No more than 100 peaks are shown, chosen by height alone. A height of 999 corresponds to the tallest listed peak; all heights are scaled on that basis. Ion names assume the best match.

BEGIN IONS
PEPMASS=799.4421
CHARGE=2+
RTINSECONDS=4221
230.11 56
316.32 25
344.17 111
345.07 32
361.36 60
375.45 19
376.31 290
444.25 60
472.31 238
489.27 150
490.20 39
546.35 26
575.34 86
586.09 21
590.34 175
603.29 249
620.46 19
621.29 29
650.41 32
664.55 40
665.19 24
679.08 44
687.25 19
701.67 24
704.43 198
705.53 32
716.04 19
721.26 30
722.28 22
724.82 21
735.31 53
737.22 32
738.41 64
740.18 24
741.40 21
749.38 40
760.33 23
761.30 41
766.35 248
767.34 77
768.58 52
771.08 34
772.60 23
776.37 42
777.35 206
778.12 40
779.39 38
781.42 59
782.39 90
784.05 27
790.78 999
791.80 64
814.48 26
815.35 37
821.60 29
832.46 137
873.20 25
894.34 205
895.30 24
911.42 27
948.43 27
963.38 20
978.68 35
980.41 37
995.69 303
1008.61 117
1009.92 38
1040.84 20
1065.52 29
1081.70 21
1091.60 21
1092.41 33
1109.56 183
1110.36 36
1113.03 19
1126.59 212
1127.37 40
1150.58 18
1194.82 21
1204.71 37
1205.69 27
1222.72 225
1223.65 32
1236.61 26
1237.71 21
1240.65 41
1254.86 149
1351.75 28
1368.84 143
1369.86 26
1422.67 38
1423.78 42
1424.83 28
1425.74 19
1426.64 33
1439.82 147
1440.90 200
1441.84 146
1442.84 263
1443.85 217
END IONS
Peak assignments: 316.32 [a1], 344.17 [b1], 376.31 [y1], 444.25 [a2], 472.31 [b2], 489.27 [y2], 490.20 [y2 isotope], 575.34 [a3], 590.34 [y3], 603.29 [b3], 704.43 [y4], 705.53 [y4 isotope], 738.41 [a4], 749.38 [b4-17], 766.35 [b4], 767.34 [b4 isotope], 790.78 [prec-18^2+], 814.48 [y5-18], 832.46 [y5], 894.34 [b5], 895.30 [b5 isotope], 995.69 [y6], 1008.61 [b6], 1091.60 [b7-18], 1092.41 [b7-17], 1109.56 [b7], 1110.36 [b7 isotope], 1126.59 [y7], 1204.71 [b8-18], 1222.72 [b8], 1223.65 [b8 isotope], 1236.61 [y8-18], 1254.86 [y8]
Assignment: (tmt)-NQMYQNTLK(tmt)
Confidence in the match: secure
Modifications: a TMT 6/10/11-plex tag on the N-terminus and a TMT 6/10/11-plex tag on K9
Elemental formula: C64[13C]8H118N16[15N]2O20S
Matched intensity: 60%
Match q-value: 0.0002
From protein: Non-specific serine/threonine protein kinase (PAPYR_10880, A0ABQ8UAS8)
Protein positions: 409-417
Species: Paratrimastix pyriformis

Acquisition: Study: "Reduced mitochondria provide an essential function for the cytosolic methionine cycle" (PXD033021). The material is from Paratrimastix pyriformis. Recorded for this sample: material: cells; tmt channels: differential centrifugation subcellular fractions (LOPIT). Cleavage enzyme: trypsin. Spectra were recorded on Orbitrap Fusion using CID fragmentation. Expect fragment mass errors of up to 0.5 m/z.